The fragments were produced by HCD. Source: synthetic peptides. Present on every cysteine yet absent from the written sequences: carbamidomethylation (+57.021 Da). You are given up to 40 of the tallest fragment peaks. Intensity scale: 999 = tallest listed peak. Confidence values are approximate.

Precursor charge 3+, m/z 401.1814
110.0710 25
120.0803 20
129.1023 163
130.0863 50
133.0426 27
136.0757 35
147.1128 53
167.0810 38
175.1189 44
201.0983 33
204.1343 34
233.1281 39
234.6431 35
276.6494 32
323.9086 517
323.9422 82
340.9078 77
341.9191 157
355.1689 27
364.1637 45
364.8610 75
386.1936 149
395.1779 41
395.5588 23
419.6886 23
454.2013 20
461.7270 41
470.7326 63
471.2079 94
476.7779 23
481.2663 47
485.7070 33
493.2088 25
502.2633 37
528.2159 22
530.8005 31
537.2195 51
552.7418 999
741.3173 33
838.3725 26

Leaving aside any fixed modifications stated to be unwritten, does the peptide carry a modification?
The answer is no.

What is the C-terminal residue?
K, that is, lysine.

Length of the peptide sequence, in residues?
It has 9 residues.

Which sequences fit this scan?
PYRYEECGK
Probability correct: 99%

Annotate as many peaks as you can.
- 147.1128: y1
- 204.1343: y2
- 364.1637: y3
- 493.2088: y4
- 471.2079: y7^2
- 552.7418: y8^2
- 355.1689: b5^2
- 838.3725: b6
- 419.6886: b6^2
- 528.2159: b8^2
- 129.1023: y1-18
- 130.0863: y1-17
- 233.1281: a2
- 395.1779: parent-18^3
- 133.0426: immonium C(cam)
- 136.0757: immonium Y

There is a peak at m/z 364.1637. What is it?
Peak m/z 364.1637 -> y3: the last 3 residues (CGK), charge 1+.

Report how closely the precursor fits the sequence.
The theoretical m/z is 401.1817, which gives an error of -0.8 ppm.

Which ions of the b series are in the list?
b5, b6 and b8.

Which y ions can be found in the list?
y1, y2, y3, y4, y7 and y8.